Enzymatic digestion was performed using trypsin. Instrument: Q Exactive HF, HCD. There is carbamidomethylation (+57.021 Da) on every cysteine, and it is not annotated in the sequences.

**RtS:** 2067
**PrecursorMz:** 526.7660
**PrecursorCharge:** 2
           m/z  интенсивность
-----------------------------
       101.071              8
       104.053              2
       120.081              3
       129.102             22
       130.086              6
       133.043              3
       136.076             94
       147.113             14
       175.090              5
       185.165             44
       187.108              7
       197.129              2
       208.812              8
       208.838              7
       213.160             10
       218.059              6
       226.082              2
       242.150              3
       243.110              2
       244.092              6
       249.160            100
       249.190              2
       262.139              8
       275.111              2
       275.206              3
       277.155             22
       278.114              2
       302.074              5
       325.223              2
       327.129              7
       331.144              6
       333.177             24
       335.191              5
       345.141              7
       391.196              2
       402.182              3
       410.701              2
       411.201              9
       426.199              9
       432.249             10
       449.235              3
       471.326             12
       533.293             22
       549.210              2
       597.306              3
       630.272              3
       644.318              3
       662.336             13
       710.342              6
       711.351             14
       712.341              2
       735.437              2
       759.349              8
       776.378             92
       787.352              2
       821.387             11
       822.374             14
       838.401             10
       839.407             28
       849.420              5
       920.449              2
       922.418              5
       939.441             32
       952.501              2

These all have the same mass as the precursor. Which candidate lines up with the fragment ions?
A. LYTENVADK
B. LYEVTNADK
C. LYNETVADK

Option C: LYNETVADK.

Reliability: 99%
Assignments:
129.10 → y1-H2O
130.09 → y1-NH3
136.08 → imm. Y
147.11 → y1
226.08 → internal NE-H2O
244.09 → internal NE
249.16 → a2
262.14 → y2
277.16 → b2
278.11 → internal YN
327.13 → internal NET-H2O
333.18 → y3
345.14 → internal NET
391.20 → b3
432.25 → y4
533.29 → y5
662.34 → y6
759.35 → y7-NH3
776.38 → y7
922.42 → y8-NH3
939.44 → y8
Another precursor seems to contribute: VIQNFNSTK, charge 2, m/z 525.78; its peaks: b2 213.16, y3 335.19, y4 449.24, y6 710.34, y7 838.40